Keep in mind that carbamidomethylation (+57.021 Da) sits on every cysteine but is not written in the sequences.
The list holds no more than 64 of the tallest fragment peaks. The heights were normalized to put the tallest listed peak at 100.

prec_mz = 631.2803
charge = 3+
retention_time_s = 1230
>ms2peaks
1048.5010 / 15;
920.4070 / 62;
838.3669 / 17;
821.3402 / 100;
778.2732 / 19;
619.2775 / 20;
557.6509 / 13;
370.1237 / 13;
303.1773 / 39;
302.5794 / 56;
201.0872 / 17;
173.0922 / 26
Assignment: AEQEEEQKVSDSNDAGR
How sure: 90%
Next best: -
Modifications: none
Formula: C73H118N24O35
Monoisotopic mass: 1890.8191 Da
Precursor error: -0.0 ppm
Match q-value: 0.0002
Source protein: RRM domain-containing protein (KK1_003210, A0A151SQC6)
Taxon: Cajanus cajan
Precursor neutral mass: 1890.819 Da
Order not fixed by the main ion series: A1-E2, Q3-Q7, S10-D11, S12-D14, A15-R17
Peaks accounted for: 173.09 a(2); 201.09 b(2); 303.18 y(3); 619.28 y(6); 821.34 y(8); 920.41 y(9); 1048.50 y(10)

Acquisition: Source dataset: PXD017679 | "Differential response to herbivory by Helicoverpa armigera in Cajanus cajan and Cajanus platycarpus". The sample under study is from Cajanus cajan. Sample details: material: leaf. Digestion enzyme: trypsin. What were the spectra measured on? Q Exactive HF.